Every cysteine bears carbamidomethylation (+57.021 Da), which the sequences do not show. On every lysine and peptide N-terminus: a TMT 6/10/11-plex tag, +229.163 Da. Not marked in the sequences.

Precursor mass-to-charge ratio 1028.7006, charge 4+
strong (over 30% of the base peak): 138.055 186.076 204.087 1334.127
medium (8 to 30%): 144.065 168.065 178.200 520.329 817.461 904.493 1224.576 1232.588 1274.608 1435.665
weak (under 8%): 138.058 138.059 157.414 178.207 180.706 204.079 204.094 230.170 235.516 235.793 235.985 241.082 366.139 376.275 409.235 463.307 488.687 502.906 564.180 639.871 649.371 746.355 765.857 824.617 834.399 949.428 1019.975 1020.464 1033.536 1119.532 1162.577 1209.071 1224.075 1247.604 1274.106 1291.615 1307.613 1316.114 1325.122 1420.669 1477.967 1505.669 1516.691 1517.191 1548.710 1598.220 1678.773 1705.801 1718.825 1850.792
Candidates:
- ENGTDAVQEEEESPAEGSK plus an N-glycan near 1648 Da; its composition is open | 90%
Neutral mass: 4110.773 Da
Peak annotations: 204.087 is ox HexNAc, 138.055 is ox HexNAc fragment, 1334.127 is Y1++, 186.076 is ox HexNAc-H2O, 168.065 is ox HexNAc-2H2O, 817.461 is y6, 144.065 is ox HexNAc fragment, 520.329 is y3, 904.493 is y7, 1232.588 is Y0++, 1435.665 is Y2++, 1517.191 is Y3++ iso1, 376.275 is y1, 1718.825 is y14, 366.139 is ox HexHexNAc, 1033.536 is y8, 409.235 is y6++, 1291.615 is y10, 1516.691 is Y3++, 230.170 is tag ion, 463.307 is y2, 1548.710 is y12, 1420.669 is y11, 746.355 is b5, 649.371 is y4, 765.857 is y12-H2O++, 1162.577 is y9

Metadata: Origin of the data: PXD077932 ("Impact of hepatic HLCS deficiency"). Origin (species): Mus musculus. The sample: run type: fraction series; material: liver; genotype: Hlcs floxed; time: 24 h fasted; tmt mix: eGFP-injected control and iCre-injected Hlcs liver knockout; fraction: 22. Protease for the digest: trypsin. Acquisition: HCD on Orbitrap Fusion Lumos.